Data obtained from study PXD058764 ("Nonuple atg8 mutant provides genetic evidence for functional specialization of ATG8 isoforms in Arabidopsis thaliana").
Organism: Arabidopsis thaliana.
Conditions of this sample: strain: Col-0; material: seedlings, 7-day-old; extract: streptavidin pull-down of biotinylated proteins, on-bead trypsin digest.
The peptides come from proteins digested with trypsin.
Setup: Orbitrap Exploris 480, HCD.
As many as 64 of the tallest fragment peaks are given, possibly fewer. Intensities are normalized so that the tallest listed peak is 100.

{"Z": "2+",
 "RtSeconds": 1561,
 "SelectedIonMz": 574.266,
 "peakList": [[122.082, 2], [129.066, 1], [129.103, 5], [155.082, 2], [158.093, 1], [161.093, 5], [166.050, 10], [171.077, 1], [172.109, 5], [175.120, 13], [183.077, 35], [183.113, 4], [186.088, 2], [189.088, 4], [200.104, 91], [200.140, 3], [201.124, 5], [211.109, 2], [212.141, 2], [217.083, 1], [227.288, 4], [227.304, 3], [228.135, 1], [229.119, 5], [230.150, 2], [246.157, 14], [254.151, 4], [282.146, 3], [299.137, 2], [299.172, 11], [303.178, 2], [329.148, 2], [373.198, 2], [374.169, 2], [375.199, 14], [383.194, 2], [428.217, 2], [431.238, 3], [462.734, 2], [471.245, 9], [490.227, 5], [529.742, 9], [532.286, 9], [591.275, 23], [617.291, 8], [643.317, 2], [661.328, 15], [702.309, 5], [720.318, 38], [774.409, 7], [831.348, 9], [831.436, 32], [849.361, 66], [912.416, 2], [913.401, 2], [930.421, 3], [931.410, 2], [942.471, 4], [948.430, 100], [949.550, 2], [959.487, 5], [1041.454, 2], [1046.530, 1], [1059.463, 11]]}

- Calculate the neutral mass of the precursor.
  The neutral mass is 1146.517 Da, from (m/z − 1.00728) × 2.

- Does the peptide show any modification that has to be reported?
  The answer is no.

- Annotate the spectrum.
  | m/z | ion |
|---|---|
| 158.093 | y1-17 |
| 172.109 | a2 |
| 175.120 | y1 |
| 183.077 | b2-17 |
| 189.088 | internal TD-28 |
| 200.104 | b2 |
| 200.140 | internal QV-28 |
| 201.124 | internal VE-28 |
| 211.109 | internal VE-18 |
| 217.083 | internal TD |
| 228.135 | internal QV |
| 229.119 | internal VE |
| 246.157 | y2 |
| 282.146 | b3-17 |
| 299.172 | b3 |
| 375.199 | y3 |
| 428.217 | b4 |
| 490.227 | y4 |
| 529.742 | y9-18^2+ |
| 591.275 | y5 |
| 702.309 | y6-18 |
| 720.318 | y6 |
| 831.348 | y7-18 |
| 849.361 | y7 |
| 930.421 | y8-18 |
| 931.410 | y8-17 |
| 948.430 | y8 |
| 1059.463 | y9-17 |

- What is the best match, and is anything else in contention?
    AQVEETDEAR: 99%